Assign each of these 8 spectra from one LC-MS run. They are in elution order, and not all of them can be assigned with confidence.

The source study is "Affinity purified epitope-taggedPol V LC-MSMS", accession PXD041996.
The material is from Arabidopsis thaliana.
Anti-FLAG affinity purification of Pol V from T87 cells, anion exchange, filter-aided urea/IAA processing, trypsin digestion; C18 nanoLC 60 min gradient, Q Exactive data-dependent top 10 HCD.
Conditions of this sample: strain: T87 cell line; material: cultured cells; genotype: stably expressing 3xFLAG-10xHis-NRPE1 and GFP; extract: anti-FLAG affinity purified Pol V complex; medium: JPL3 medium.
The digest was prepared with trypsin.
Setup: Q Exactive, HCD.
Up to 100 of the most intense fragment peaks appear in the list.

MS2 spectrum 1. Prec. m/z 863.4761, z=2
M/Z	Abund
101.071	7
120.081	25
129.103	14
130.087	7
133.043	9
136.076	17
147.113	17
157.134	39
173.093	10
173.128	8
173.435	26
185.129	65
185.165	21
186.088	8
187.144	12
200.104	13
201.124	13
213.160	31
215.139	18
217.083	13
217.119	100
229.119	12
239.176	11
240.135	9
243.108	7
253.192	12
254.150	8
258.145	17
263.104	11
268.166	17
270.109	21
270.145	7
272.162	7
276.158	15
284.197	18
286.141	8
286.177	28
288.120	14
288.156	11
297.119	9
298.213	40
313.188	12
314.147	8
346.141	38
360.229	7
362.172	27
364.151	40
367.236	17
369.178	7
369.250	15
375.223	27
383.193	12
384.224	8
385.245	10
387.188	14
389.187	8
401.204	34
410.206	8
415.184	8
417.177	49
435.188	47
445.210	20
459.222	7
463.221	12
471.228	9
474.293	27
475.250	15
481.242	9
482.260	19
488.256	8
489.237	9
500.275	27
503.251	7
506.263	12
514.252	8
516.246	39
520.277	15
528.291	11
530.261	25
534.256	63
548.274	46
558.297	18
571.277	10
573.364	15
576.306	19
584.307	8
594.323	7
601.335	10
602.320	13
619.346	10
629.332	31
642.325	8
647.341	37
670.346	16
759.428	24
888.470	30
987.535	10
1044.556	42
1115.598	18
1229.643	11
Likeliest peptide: ALIAQNAGVEGEVVVEK
Reliability: 0.99
Other contenders: -
Modifications: none
Formula: C75H128N20O26
Share of listed intensity explained: 28%
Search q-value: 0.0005
Residues the ladder does not order: A1-L2, G11-E12
Ions assigned: [(101.071, "Imm-Q"), (129.103, "y1-H2O"), (130.087, "y1-NH3"), (147.113, "y1"), (157.134, "a2"), (185.129, "b2"), (243.108, "internal NAG"), (258.145, "y2-H2O"), (276.158, "y2"), (286.141, "internal GVE"), (298.213, "b3"), (313.188, "internal IAQ"), (314.147, "internal AQN"), (369.250, "b4"), (375.223, "y3"), (415.184, "internal VEGE"), (474.293, "y4"), (558.297, "y11^2"), (573.364, "y5"), (594.323, "b6-NH3"), (670.346, "y13-H2O^2"), (759.428, "y7"), (888.470, "y8"), (987.535, "y9"), (1044.556, "y10"), (1115.598, "y11"), (1229.643, "y12")]

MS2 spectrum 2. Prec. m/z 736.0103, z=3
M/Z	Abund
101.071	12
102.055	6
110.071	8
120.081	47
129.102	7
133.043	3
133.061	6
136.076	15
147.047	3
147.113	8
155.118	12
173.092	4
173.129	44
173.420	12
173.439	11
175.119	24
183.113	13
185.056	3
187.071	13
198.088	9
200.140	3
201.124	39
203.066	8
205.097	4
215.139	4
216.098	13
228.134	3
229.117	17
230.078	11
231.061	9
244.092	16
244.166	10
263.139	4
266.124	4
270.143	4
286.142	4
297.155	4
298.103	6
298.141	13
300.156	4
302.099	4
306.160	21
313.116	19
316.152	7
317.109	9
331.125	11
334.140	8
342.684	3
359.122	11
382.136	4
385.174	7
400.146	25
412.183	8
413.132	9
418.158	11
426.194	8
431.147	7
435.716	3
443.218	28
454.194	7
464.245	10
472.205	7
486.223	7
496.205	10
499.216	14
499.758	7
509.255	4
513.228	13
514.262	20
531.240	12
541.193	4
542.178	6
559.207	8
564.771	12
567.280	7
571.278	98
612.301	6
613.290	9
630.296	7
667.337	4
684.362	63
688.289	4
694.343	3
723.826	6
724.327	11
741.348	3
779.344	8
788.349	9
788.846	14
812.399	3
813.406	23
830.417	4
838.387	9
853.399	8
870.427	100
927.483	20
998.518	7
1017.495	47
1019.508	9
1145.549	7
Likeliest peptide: LSDNTVEADDQFGELGAHMR with an M+1 precursor
Reliability: 0.90
Other contenders: -
Modifications: none
Formula: C91H141N27O35S
Share of listed intensity explained: 73%
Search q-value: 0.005
Residues the ladder does not order: L1-S2, N4-T5, A8-D10, G16-A17
Ions assigned: [(101.071, "Imm-Q"), (102.055, "Imm-E"), (110.071, "Imm-H"), (120.081, "Imm-F"), (173.129, "a2"), (175.119, "y1"), (183.113, "b2-H2O"), (185.056, "internal SD-H2O"), (187.071, "internal AD"), (198.088, "internal NT-H2O"), (201.124, "b2"), (203.066, "internal SD"), (205.097, "internal FG"), (216.098, "internal NT"), (229.117, "internal VE"), (230.078, "internal DN"), (231.061, "internal DD"), (244.092, "internal DQ"), (266.124, "internal GAH"), (286.142, "y5^2"), (298.141, "b3-H2O"), (300.156, "internal VEA"), (302.099, "internal ADD"), (306.160, "y2"), (313.116, "internal DNT-H2O"), (316.152, "b3"), (317.109, "internal SDN"), (331.125, "internal DNT"), (334.140, "internal FGE"), (342.684, "y6^2"), (359.122, "internal DDQ"), (412.183, "b4-H2O"), (418.158, "internal SDNT"), (426.194, "y3-NH3"), (435.716, "y8^2"), (443.218, "y3"), (509.255, "y9^2"), (513.228, "b5-H2O"), (531.240, "b5"), (564.771, "y10-NH3^2"), (571.278, "y5"), (612.301, "b6-H2O"), (613.290, "b6-NH3"), (667.337, "y6-NH3"), (684.362, "y6"), (723.826, "y13^2"), (724.327, "y13^2+i"), (741.348, "b7-H2O"), (779.344, "y14-H2O^2"), (788.349, "y14^2"), (788.846, "y14^2+i"), (813.406, "y7"), (853.399, "y8-NH3"), (870.427, "y8"), (1017.495, "y9"), (1145.549, "y10")]

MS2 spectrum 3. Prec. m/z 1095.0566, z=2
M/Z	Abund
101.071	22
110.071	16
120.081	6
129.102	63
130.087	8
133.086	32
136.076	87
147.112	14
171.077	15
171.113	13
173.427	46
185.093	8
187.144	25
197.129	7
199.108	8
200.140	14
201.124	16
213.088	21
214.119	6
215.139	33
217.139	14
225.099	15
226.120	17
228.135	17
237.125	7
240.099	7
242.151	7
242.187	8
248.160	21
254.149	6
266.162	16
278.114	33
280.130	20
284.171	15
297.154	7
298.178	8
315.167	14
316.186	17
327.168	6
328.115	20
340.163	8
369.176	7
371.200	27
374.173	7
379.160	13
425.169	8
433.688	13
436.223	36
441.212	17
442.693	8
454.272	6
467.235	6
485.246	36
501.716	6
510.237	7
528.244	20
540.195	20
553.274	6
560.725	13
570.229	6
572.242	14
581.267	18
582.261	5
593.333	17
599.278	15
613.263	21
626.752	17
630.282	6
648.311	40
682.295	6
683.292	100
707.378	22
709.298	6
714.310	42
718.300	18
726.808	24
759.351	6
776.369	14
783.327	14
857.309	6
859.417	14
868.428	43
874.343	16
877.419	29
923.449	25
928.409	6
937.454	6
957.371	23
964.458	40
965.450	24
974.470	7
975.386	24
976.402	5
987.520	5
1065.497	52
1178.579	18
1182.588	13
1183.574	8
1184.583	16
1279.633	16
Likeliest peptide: IKPDPDN[+0.9840]GTITITDTGIGMTK
Reliability: 0.60
Other contenders: another sequence or form (confidence 0.40)
Ions assigned: [(129.102, "y1-H2O"), (130.087, "y1-NH3"), (147.112, "y1"), (242.187, "b2"), (248.160, "y2"), (436.223, "y4"), (454.272, "b4"), (707.378, "y7"), (859.417, "y17-H2O^2"), (868.428, "y17^2"), (923.449, "y9"), (965.450, "y19-H2O^2"), (974.470, "y19^2")]

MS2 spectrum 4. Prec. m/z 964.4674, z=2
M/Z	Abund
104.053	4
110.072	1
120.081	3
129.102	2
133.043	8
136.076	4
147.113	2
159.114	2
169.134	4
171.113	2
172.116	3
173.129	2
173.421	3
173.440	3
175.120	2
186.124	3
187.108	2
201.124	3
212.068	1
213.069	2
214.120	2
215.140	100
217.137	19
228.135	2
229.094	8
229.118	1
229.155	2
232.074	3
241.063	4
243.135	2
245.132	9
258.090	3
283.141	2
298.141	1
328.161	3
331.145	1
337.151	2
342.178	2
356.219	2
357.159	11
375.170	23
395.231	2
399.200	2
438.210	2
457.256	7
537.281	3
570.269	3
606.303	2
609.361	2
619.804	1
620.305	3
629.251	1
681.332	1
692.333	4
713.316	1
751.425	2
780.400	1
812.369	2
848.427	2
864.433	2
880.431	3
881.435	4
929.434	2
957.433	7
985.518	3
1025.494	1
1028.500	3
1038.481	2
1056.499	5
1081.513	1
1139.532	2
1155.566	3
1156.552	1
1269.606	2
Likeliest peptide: MIMGSVSNHVVNNVAC[+57.0215]PV
Reliability: 0.90
Other contenders: -
Modifications: carbamidomethylation on C16
Formula: C80H134N24O25S3
Share of listed intensity explained: 69%
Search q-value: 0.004
Residues the ladder does not order: M1-I2, M3-H9, V14-A15, P17-V18
Ions assigned: [(104.053, "Imm-M"), (110.072, "Imm-H"), (133.043, "Imm-C(cam)"), (159.114, "internal SV-CO"), (171.113, "internal VA"), (186.124, "internal VN-CO"), (187.108, "internal SV"), (214.120, "internal VN"), (215.140, "y2"), (217.137, "a2"), (229.094, "internal NN"), (232.074, "internal AC[+57.0215]"), (245.132, "b2"), (258.090, "internal C[+57.0215]P"), (328.161, "internal VNN"), (331.145, "internal VAC[+57.0215]"), (357.159, "y3-H2O"), (375.170, "y3"), (399.200, "internal NNVA"), (438.210, "internal VSNH"), (692.333, "b13^2"), (929.434, "a9"), (957.433, "b9"), (1028.500, "a10"), (1038.481, "b10-H2O"), (1056.499, "b10"), (1155.566, "b11"), (1269.606, "b12")]

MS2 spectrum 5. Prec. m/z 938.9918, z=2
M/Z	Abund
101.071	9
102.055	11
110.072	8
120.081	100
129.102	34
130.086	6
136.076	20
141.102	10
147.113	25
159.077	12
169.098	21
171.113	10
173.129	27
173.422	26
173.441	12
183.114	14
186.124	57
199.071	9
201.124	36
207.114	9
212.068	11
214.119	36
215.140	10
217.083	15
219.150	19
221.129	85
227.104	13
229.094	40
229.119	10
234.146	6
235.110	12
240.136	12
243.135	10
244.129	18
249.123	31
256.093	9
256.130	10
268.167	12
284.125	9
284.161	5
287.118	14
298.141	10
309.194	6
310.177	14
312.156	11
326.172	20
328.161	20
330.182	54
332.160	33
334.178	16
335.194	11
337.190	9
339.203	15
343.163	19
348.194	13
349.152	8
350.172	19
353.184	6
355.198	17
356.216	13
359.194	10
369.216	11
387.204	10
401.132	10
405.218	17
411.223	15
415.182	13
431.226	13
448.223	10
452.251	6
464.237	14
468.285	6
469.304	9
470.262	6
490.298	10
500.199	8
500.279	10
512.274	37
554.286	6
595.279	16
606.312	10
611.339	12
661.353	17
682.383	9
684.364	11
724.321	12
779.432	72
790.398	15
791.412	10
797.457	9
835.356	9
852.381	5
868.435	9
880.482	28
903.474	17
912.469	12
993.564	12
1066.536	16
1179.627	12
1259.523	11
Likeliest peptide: NVEPGTVIYLEGNLETK with an M+1 precursor
Reliability: 0.90
Other contenders: -
Modifications: none
Formula: C83H134N20O29
Share of listed intensity explained: 18%
Residues the ladder does not order: N1-V2, P4-V7, G12-T16
Ions assigned: [(102.055, "Imm-E"), (129.102, "y1-H2O"), (130.086, "y1-NH3"), (136.076, "Imm-Y"), (147.113, "y1"), (186.124, "a2"), (214.119, "b2"), (343.163, "b3"), (359.194, "y3-H2O"), (452.251, "y8^2"), (661.353, "y6"), (790.398, "y7"), (903.474, "y8"), (1066.536, "y9"), (1179.627, "y10")]

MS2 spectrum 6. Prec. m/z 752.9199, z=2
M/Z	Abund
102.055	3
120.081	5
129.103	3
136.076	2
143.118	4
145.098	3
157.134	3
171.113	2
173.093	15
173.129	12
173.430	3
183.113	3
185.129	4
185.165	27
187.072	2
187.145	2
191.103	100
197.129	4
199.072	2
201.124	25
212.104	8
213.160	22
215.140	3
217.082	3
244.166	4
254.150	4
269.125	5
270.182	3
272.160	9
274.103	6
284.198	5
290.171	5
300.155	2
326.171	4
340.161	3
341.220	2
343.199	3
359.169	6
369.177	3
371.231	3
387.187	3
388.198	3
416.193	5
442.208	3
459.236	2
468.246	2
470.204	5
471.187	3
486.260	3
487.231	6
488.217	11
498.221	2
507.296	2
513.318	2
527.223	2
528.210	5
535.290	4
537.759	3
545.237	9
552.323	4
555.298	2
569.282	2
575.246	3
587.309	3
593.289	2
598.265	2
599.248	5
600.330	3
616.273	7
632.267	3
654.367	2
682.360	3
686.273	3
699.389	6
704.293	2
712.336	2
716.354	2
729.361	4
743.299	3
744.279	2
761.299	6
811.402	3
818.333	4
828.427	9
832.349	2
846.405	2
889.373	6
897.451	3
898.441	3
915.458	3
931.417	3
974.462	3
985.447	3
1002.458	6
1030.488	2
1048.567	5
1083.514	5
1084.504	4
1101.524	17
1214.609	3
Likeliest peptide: ITEISGVIVSFDPK
Reliability: 0.30
Other contenders: another sequence or form (confidence 0.70)
Ions assigned: [(102.055, "Imm-E"), (120.081, "Imm-F"), (129.103, "y1-H2O"), (187.145, "a2"), (197.129, "b2-H2O"), (215.140, "b2"), (244.166, "y2"), (326.171, "b3-H2O"), (593.289, "y5"), (1048.567, "y10")]

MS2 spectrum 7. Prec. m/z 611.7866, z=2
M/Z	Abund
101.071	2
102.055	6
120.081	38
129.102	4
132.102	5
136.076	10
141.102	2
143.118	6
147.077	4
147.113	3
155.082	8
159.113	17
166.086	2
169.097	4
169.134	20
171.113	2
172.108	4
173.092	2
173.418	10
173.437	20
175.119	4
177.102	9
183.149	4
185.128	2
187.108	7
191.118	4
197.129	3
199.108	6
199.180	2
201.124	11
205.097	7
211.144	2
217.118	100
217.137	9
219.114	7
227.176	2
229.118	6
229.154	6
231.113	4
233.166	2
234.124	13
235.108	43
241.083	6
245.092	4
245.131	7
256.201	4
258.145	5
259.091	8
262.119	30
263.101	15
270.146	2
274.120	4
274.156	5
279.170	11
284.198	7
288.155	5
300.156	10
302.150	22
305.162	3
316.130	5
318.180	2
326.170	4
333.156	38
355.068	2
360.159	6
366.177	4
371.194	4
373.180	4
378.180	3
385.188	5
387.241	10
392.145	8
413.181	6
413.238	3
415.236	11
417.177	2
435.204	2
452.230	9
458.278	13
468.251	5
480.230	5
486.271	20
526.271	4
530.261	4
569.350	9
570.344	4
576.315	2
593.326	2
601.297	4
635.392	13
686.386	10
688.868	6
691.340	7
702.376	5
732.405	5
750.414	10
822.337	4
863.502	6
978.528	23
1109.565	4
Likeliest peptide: DFEEPGFLAPT
Reliability: 0.99
Other contenders: -
Modifications: none
Formula: C57H79N11O19
Share of listed intensity explained: 34%
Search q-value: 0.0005
Residues the ladder does not order: D1-F2, P5-F7, P10-T11
Ions assigned: [(102.055, "y1-H2O"), (120.081, "Imm-F"), (199.108, "y2-H2O"), (217.118, "y2"), (235.108, "a2"), (245.092, "b2-H2O"), (263.101, "b2"), (270.146, "y3-H2O"), (288.155, "y3"), (302.150, "internal PGF"), (318.180, "internal GFL"), (392.145, "b3"), (415.236, "internal PGFL"), (486.271, "internal PGFLA"), (702.376, "y7"), (822.337, "b7")]

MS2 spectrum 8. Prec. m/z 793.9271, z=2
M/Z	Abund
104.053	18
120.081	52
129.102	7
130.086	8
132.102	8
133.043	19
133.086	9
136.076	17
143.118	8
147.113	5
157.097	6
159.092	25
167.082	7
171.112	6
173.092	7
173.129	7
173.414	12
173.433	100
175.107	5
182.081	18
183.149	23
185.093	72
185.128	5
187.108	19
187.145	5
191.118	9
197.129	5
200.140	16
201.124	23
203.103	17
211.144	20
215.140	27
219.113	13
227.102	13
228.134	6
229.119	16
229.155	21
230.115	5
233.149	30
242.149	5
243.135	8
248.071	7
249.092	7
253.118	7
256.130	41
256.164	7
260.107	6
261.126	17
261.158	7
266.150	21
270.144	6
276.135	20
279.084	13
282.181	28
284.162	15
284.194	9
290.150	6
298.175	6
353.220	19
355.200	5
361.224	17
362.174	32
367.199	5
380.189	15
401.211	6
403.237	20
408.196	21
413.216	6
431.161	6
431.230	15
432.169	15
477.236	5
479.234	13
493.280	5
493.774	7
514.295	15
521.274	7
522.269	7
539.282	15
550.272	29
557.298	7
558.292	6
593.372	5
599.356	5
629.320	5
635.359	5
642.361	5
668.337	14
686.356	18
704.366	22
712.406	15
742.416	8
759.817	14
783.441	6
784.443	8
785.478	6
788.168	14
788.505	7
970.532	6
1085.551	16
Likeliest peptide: AFGIIDEVIDERPL
Reliability: 0.90
Other contenders: -
Modifications: none
Formula: C72H115N17O23
Share of listed intensity explained: 14%
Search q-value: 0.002
Residues the ladder does not order: A1-F2, E7-V8, E11-R12
Ions assigned: [(120.081, "Imm-F"), (132.102, "y1"), (191.118, "a2"), (211.144, "y2-H2O"), (219.113, "b2"), (229.155, "y2"), (276.135, "b3"), (514.295, "y4"), (629.320, "y5"), (742.416, "y6"), (970.532, "y8"), (1085.551, "y9")]